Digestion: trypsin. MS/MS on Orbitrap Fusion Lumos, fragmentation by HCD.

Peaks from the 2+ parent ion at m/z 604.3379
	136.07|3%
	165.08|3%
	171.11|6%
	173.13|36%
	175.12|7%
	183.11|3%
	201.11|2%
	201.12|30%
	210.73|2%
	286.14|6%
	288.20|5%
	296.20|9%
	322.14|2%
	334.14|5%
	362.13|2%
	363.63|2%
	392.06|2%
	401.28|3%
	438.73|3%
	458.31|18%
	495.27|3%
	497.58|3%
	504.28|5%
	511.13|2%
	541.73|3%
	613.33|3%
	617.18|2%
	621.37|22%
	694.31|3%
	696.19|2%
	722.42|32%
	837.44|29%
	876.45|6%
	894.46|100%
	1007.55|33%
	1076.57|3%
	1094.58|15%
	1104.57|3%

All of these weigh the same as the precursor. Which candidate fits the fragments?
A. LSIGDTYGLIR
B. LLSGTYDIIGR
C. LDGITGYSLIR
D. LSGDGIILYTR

Answer A: LSIGDTYGLIR.

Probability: 99%
Peaks accounted for: y1 175.12, y2 288.20, y3 401.28, y4 458.31, y5 621.37, y6 722.42, y7 837.44, y8 894.46, y9 1007.55, y9^2 504.28, y10 1094.58, b2 201.12, y8-H2O 876.45, y8-H2O^2 438.73, y9-H2O^2 495.27, y10-H2O 1076.57, b2-H2O 183.11, b3-H2O 296.20, a2 173.13, int(IG) 171.11, int(IGD) 286.14, int(TYG) 322.14, Y immonium 136.07